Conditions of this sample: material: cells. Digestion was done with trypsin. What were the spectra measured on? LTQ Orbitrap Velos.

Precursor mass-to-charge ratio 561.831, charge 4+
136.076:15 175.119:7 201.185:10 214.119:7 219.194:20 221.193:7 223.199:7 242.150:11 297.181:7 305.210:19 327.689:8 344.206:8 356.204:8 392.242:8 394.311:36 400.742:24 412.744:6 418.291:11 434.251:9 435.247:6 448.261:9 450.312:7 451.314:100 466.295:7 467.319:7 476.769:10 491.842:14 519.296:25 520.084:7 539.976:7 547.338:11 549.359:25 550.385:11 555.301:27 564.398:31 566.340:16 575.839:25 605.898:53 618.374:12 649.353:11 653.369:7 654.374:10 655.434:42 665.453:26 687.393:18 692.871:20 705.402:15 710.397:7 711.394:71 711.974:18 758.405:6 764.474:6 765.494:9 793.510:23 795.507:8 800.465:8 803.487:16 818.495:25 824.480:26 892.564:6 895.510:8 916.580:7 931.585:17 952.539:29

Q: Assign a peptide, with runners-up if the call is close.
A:
  (itraq8)-SYVGLAGLATDVQTLK(itraq8)	99%

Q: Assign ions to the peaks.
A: 136.08 -> Imm-Y | 242.15 -> internal-GLA | 305.21 -> cleaved tag | 392.24 -> b1 | 451.31 -> y1 | 555.30 -> b2 | 564.40 -> y2 | 654.37 -> b3 | 665.45 -> y3 | 711.39 -> b4 | 793.51 -> y4 | 824.48 -> b5 | 892.56 -> y5 | 895.51 -> b6 | 952.54 -> b7

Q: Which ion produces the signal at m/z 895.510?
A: m/z 895.510 corresponds to b6, i.e. the first 6 residues (SYVGLA), charge 1+.

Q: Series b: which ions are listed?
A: b1, b2, b3, b4, b5, b6 and b7.